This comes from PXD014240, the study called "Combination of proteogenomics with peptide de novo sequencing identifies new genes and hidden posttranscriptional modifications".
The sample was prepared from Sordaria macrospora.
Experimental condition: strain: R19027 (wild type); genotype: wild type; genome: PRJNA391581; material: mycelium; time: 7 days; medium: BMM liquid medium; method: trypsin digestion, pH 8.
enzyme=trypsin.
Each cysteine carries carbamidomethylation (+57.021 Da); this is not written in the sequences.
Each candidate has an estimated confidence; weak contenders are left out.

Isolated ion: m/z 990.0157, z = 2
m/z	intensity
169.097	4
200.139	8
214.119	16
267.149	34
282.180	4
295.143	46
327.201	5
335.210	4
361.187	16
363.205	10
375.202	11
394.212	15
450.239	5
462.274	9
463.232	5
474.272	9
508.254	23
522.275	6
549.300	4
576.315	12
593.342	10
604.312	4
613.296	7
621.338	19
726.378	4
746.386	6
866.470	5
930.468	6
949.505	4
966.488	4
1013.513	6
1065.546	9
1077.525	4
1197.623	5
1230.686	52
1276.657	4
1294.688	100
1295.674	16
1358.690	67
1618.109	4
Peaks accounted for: y4+ at 450.239; y5+ +Y at 613.296; y6+ +L at 726.378; y8+ +GF at 930.468; y9+ +M[+15.9949] at 1077.525; y12+ +PAI at 1358.690; b2+ +FF at 295.143; b3+ +V at 394.212; b4+ +N at 508.254; b5+ +I at 621.338; y5-CH4SO+ at 549.300; y8-CH4SO+ at 866.470; y9-CH4SO+ at 1013.513; y11-CH4SO+ at 1197.623; y12-CH4SO+ at 1294.688; b5-NH3+ at 604.312; a2+ at 267.149; a5+ at 593.342; internal PA at 169.097; internal VN at 214.119; internal IPA at 282.180; internal VNI at 327.201; internal FVN at 361.187; internal FVNI at 474.272
Best candidate: FFVNIPAIM[+15.9949]GFLYGVM[+15.9949]K - confident, 99%
Formula: C96H143N19O22S2 | Explained intensity: 72% | Bond coverage: 9 of 16 | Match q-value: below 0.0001 | From protein: Phosphatidylinositol transfer protein SFH5 (SMACR_03640, A0A8S8ZAY3)